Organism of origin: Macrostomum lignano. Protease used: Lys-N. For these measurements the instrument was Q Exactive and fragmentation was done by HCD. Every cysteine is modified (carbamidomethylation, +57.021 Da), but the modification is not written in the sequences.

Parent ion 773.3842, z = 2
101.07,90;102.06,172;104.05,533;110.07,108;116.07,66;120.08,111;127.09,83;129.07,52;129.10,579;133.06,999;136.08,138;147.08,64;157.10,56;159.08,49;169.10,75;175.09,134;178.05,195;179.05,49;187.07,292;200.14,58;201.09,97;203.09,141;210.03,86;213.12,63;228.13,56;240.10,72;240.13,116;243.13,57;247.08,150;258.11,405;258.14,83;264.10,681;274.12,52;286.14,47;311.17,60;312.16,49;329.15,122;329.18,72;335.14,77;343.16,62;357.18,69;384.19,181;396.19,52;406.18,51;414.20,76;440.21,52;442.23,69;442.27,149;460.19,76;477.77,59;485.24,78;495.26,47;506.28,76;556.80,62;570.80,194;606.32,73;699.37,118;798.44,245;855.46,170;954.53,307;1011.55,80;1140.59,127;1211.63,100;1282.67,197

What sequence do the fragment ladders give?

The precursor m/z of 773.3842 at charge 2+ translates to a neutral mass of 1544.754 Da.

Here is the y series, read from the C-terminus and starting from water plus a proton (19.018):
y1 133.06: +114.04 = N
y2 264.10: +131.04 = M
y3 335.14: +71.04 = A
y4 406.18: +71.04 = A
Spacing between the final y ion and MH+: 1139.58 = a stretch of undetermined residues

We read the b series from the N-terminus, starting from a proton (1.007):
b2 258.14: +257.13 = a gap that could be A + W, or E + K, or R + T
b3 329.18: +71.04 = A
b4 442.27: +113.09 = L/I
b6 699.37: +257.10 = a gap that could be A + W, or C(+57.02) + P, or E + Q
b7 798.44: +99.07 = V
b8 855.46: +57.02 = G
b9 954.53: +99.07 = V
b10 1011.55: +57.02 = G
b11 1140.59: +129.04 = E
b12 1211.63: +71.04 = A
b13 1282.67: +71.04 = A
Final b -> MH+ less water: 245.08 = a gap that could be M + N

What the steps support is [257.13]AL[257.10]VGVGEAAMN; they leave the rest open. L is written for L/I.

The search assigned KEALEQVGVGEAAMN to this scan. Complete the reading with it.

Gap 257.13 -> KE (257.138)
Gap 257.10 -> EQ (257.101)
Peptide mass: 1544.750 Da (calculated).

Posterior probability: 0.99
Marked peaks: {"133.06": "y(1)", "264.10": "y(2)", "129.10": "int VG-CO", "104.05": "M immonium", "258.11": "int EQ", "954.53": "b(9)", "187.07": "int GE", "798.44": "b(7)", "1282.67": "b(13)", "570.80": "b(11) 2+", "102.06": "E immonium", "855.46": "b(8)", "247.08": "y(2)-NH3", "442.27": "b(4)", "203.09": "int AM", "175.09": "int AM-CO", "1140.59": "b(11)", "329.15": "int GEAA", "699.37": "b(6)", "240.13": "b(2)-H2O", "1211.63": "b(12)", "201.09": "int EA", "101.07": "Q immonium", "258.14": "b(2)", "1011.55": "b(10)", "335.14": "y(3)", "506.28": "b(10) 2+", "414.20": "int EQVG", "606.32": "b(12) 2+", "240.10": "int EQ-H2O", "329.18": "b(3)", "357.18": "int EQV", "442.23": "int ALEQ", "343.16": "int GVGE", "311.17": "b(3)-H2O", "477.77": "b(9) 2+", "200.14": "int QV-CO", "243.13": "int LE", "228.13": "int QV", "157.10": "int VG", "274.12": "int AAM", "406.18": "y(4)", "159.08": "int GE-CO", "312.16": "b(3)-NH3", "286.14": "int VGE"}